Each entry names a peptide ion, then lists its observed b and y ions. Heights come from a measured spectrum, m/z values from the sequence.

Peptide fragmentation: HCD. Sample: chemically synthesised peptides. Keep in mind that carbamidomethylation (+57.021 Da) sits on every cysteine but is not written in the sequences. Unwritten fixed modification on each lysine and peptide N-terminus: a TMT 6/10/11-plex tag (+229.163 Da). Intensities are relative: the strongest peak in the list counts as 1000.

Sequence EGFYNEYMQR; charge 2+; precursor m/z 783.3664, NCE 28
pic 175.119 / 750 = y1
pic 303.178 / 90 = y2
pic 359.213 / 700 = b1
pic 416.234 / 180 = b2
pic 434.218 / 100 = y3
pic 563.303 / 250 = b3
pic 597.281 / 690 = y4
pic 726.366 / 300 = b4
pic 840.409 / 380 = b5
pic 969.452 / 1000 = b6
pic 1003.430 / 200 = y7
pic 1132.515 / 430 = b7
pic 1150.499 / 90 = y8
pic 1207.520 / 580 = y9
pic 1263.555 / 360 = b8
pic 1391.614 / 280 = b9

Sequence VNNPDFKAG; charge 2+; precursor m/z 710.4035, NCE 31
pic 329.239 / 670 = b1
pic 443.282 / 380 = b2
pic 504.334 / 200 = y3
pic 557.324 / 670 = b3
pic 637.369 / 550 = b7 2+
pic 651.403 / 1000 = y4
pic 654.377 / 80 = b4
pic 672.887 / 400 = b8 2+
pic 766.430 / 50 = y5
pic 769.404 / 820 = b5
pic 863.482 / 620 = y6
pic 916.473 / 70 = b6
pic 977.525 / 100 = y7
pic 1091.568 / 350 = y8

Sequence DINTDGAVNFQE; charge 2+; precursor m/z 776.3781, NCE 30
pic 148.060 / 90 = y1
pic 276.119 / 270 = y2
pic 345.197 / 220 = b1
pic 458.281 / 80 = b2
pic 572.324 / 220 = b3
pic 673.372 / 290 = b4
pic 788.399 / 480 = b5
pic 845.420 / 320 = b6
pic 916.457 / 1000 = b7
pic 1015.526 / 760 = b8
pic 1129.569 / 650 = b9
pic 1276.637 / 180 = b10

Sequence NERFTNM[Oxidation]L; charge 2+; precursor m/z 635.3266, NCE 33
pic 132.102 / 113 = y1
pic 279.137 / 321 = y2
pic 344.213 / 340 = b1
pic 388.716 / 94 = b4 2+
pic 393.180 / 132 = y3
pic 439.240 / 226 = b5 2+
pic 473.256 / 509 = b2
pic 496.262 / 924 = b6 2+
pic 569.779 / 1000 = b7 2+
pic 629.357 / 170 = b3
pic 797.397 / 151 = y6
pic 877.473 / 76 = b5
pic 991.516 / 113 = b6

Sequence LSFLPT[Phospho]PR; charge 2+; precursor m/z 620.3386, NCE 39
pic 175.119 / 180 = y1
pic 272.172 / 1000 = y2
pic 343.254 / 140 = b1
pic 430.286 / 120 = b2
pic 577.355 / 360 = b3
pic 690.439 / 460 = b4
pic 787.492 / 10 = b5

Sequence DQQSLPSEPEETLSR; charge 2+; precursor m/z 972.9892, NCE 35
pic 175.119 / 420 = y1
pic 262.151 / 130 = y2
pic 345.197 / 1000 = b1
pic 375.235 / 100 = y3
pic 473.256 / 470 = b2
pic 476.283 / 400 = y4
pic 601.314 / 460 = b3
pic 605.325 / 250 = y5
pic 688.346 / 740 = b4
pic 801.430 / 690 = b5
pic 831.421 / 590 = y7
pic 898.483 / 20 = b6
pic 960.463 / 40 = y8
pic 985.515 / 60 = b7
pic 1047.495 / 50 = y9
pic 1114.558 / 220 = b8
pic 1144.548 / 570 = y10
pic 1257.632 / 80 = y11
pic 1340.653 / 20 = b10
pic 1344.664 / 110 = y12
pic 1469.696 / 20 = b11
pic 1472.723 / 30 = y13
pic 1600.781 / 60 = y14
pic 1770.859 / 10 = b14

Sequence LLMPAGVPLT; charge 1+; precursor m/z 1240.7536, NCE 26
pic 330.202 / 40 = y3
pic 343.254 / 30 = b1
pic 456.338 / 90 = b2
pic 587.379 / 350 = b3
pic 654.382 / 100 = y7
pic 684.432 / 10 = b4
pic 755.469 / 80 = b5
pic 785.423 / 30 = y8
pic 812.490 / 190 = b6
pic 911.559 / 1000 = b7
pic 1121.695 / 110 = b9

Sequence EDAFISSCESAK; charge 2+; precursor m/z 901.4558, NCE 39
pic 359.213 / 270 = b1
pic 376.276 / 420 = y1
pic 447.313 / 180 = y2
pic 474.240 / 1000 = b2
pic 534.345 / 280 = y3
pic 545.277 / 620 = b3
pic 663.387 / 90 = y4
pic 692.345 / 690 = b4
pic 805.429 / 250 = b5
pic 823.418 / 90 = y5
pic 910.450 / 140 = y6
pic 979.493 / 60 = b7
pic 997.482 / 250 = y7
pic 1110.566 / 70 = y8
pic 1257.635 / 40 = y9
pic 1268.567 / 40 = b9
pic 1328.672 / 60 = y10
pic 1355.599 / 20 = b10
pic 1443.699 / 20 = y11

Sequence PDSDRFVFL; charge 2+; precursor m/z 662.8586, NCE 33
pic 132.102 / 130 = y1
pic 279.170 / 560 = y2
pic 400.709 / 390 = b5 2+
pic 442.250 / 1000 = b2
pic 474.243 / 180 = b6 2+
pic 523.777 / 360 = b7 2+
pic 529.282 / 70 = b3
pic 597.311 / 670 = b8 2+
pic 644.309 / 610 = b4
pic 681.408 / 530 = y5
pic 883.467 / 760 = y7

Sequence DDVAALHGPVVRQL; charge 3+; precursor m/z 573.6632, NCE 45
pic 132.102 / 14 = y1
pic 260.160 / 29 = y2
pic 345.197 / 101 = b1
pic 416.262 / 43 = y3
pic 453.269 / 29 = y8 2+
pic 460.224 / 725 = b2
pic 476.258 / 14 = b7 2+
pic 504.769 / 29 = b8 2+
pic 515.330 / 58 = y4
pic 559.292 / 536 = b3
pic 614.398 / 43 = y5
pic 630.330 / 1000 = b4
pic 701.367 / 812 = b5
pic 711.451 / 232 = y6
pic 768.473 / 449 = y7
pic 814.451 / 145 = b6
pic 905.532 / 72 = y8

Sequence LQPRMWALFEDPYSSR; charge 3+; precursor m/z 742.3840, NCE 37
pic 175.119 / 80 = y1
pic 262.151 / 10 = y2
pic 343.254 / 70 = b1
pic 349.183 / 20 = y3
pic 362.737 / 60 = b4 2+
pic 428.257 / 10 = b5 2+
pic 471.313 / 100 = b2
pic 521.297 / 20 = b6 2+
pic 556.815 / 60 = b7 2+
pic 609.299 / 1000 = y5
pic 613.357 / 110 = b8 2+
pic 686.892 / 80 = b9 2+
pic 724.326 / 40 = y6
pic 751.413 / 100 = b10 2+
pic 808.926 / 830 = b11 2+
pic 853.369 / 40 = y7
pic 857.453 / 30 = b12 2+
pic 877.920 / 20 = y14 2+
pic 938.984 / 20 = b13 2+
pic 941.949 / 20 = y15 2+
pic 1000.437 / 50 = y8
pic 1026.016 / 10 = b15 2+
pic 1112.624 / 10 = b7
pic 1113.521 / 30 = y9
pic 1184.558 / 30 = y10
pic 1225.708 / 10 = b8
pic 1370.638 / 20 = y11
pic 1501.678 / 10 = y12

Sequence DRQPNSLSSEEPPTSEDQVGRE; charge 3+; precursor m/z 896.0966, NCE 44
pic 148.060 / 50 = y1
pic 181.095 / 260 = y3 2+
pic 251.153 / 250 = b2 2+
pic 304.162 / 100 = y2
pic 315.182 / 120 = b3 2+
pic 345.197 / 410 = b1
pic 361.183 / 270 = y3
pic 363.708 / 40 = b4 2+
pic 420.730 / 300 = b5 2+
pic 460.251 / 230 = y4
pic 464.246 / 580 = b6 2+
pic 501.298 / 460 = b2
pic 520.788 / 360 = b7 2+
pic 564.304 / 400 = b8 2+
pic 588.310 / 1000 = y5
pic 607.820 / 250 = b9 2+
pic 629.357 / 100 = b3
pic 672.341 / 290 = b10 2+
pic 703.337 / 280 = y6
pic 726.410 / 30 = b4
pic 736.863 / 140 = b11 2+
pic 785.389 / 30 = b12 2+
pic 832.380 / 110 = y7
pic 840.453 / 70 = b5
pic 919.412 / 310 = y8
pic 927.485 / 90 = b6
pic 1020.459 / 270 = y9
pic 1040.569 / 20 = b7
pic 1117.512 / 400 = y10
pic 1214.565 / 270 = y11
pic 1343.675 / 80 = b10
pic 1472.718 / 40 = b11